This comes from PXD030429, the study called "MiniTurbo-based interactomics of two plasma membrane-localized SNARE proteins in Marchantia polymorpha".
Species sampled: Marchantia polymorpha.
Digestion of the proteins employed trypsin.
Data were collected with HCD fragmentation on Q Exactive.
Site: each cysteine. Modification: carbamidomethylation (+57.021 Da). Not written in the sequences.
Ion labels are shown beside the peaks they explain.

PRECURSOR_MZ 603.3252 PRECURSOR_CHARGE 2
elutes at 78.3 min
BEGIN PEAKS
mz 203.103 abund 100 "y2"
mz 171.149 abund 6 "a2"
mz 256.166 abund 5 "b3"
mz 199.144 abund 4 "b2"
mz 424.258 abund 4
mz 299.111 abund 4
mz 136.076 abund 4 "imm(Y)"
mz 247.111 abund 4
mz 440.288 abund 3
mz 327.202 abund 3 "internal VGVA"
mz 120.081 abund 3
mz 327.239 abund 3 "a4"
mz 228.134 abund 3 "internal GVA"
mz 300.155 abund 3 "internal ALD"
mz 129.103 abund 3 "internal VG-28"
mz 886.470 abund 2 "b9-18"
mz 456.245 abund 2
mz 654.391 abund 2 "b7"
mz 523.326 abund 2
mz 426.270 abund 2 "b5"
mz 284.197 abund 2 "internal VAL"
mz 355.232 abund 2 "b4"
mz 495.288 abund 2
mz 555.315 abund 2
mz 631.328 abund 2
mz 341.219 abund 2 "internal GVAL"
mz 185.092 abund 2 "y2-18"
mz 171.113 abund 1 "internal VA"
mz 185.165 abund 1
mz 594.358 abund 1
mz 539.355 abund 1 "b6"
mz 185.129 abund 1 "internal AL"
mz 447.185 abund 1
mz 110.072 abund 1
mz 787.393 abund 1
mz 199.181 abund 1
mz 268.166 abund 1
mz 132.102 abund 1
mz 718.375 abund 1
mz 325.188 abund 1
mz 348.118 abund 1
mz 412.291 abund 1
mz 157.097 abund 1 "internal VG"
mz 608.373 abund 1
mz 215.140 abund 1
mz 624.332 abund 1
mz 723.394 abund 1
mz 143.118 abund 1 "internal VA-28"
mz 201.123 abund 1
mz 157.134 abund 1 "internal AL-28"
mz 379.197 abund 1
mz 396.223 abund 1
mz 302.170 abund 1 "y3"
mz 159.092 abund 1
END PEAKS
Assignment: VVGVALDYSVPS [99%]
Modified residues: none; Formula: C55H88N12O18; Backbone bonds with an ion: 8 of 11; Order not fixed by the main ion series: Y8-S9, P11-S12